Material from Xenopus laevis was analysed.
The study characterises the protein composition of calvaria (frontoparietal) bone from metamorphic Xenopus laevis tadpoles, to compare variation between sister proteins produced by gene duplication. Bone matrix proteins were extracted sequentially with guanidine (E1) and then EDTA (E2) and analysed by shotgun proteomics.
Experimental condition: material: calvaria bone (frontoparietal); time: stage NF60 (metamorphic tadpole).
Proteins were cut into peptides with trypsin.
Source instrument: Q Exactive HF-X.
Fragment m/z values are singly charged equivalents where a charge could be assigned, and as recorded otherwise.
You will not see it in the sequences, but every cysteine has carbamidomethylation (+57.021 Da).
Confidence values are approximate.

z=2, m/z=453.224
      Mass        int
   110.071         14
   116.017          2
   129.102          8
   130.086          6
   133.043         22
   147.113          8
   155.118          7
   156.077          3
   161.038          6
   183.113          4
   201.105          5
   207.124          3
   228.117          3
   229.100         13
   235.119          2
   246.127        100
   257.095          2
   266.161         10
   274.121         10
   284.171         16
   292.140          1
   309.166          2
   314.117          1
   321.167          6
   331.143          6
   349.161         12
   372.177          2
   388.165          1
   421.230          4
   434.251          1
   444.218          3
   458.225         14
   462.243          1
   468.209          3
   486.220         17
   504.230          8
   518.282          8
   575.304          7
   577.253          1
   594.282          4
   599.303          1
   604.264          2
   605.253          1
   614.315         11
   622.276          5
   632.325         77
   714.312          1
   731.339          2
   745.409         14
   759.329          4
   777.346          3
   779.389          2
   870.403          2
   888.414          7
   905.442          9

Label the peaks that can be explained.
147.113: y1 +K, 284.171: y2 +H, 421.230: y3 +H, 518.282: y4 +P, 575.304: y5 +G, 632.325: y6 +G, 745.409: y7 +L, 274.121: b2 +CL, 331.143: b3 +G, 388.165: b4 +G, 622.276: b6 +PH, 759.329: b7 +H, 129.102: y1-H2O, 130.086: y1-NH3, 266.161: y2-H2O, 604.264: b6-H2O, 133.043: a1, 246.127: a2, 594.282: a6, 731.339: a7, 444.218: prec-H2O^2+, 905.442: prec, 207.124: int PH-CO, 235.119: int PH, 292.140: int GPH, 349.161: int GGPH, 372.177: int PHH, 110.071: imm(H)

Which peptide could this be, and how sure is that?
- CLGGPHHK (near certain)

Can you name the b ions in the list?
b2, b3, b4, b6 and b7.

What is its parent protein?
IZUMO1 receptor, JUNO L homeolog precursor (izumo1r.L, Q6GPF7), residues 22 to 29 (other genes whose proteins hold it: 2).

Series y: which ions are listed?
y1, y2, y3, y4, y5, y6 and y7.

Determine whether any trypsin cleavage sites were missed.
No.